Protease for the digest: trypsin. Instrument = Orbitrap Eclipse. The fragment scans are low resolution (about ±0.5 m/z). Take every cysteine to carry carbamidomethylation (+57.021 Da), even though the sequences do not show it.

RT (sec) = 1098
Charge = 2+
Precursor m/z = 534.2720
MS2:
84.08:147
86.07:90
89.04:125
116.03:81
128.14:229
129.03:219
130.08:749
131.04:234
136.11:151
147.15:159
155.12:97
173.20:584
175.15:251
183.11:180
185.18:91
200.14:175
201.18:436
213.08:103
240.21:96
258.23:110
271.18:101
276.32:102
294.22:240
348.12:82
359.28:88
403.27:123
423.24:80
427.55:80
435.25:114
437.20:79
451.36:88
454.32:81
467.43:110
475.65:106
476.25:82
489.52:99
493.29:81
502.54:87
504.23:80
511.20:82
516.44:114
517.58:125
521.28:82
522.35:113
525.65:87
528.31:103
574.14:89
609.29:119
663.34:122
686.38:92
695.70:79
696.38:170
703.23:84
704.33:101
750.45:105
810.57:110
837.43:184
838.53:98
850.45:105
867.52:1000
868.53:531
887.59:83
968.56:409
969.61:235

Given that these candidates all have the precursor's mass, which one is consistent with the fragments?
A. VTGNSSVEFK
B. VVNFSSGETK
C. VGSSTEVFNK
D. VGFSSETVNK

A
Looking at matched b and y ions, we get 11 for A, 4 for B, 2 for C and 2 for D.

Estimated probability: 99%
Fragment assignments: y1 147.15; y2 294.22; y3 423.24; y4 522.35; y5 609.29; y6 696.38; y7 810.57; y8 867.52; y9 968.56; b2 201.18; b3 258.23; y1-NH3 130.08; y4-H2O 504.23; y8-NH3 850.45; b2-H2O 183.11; b3-H2O 240.21; b6-H2O 528.31; a2 173.20; y8 M+1 868.53; y9 M+1 969.61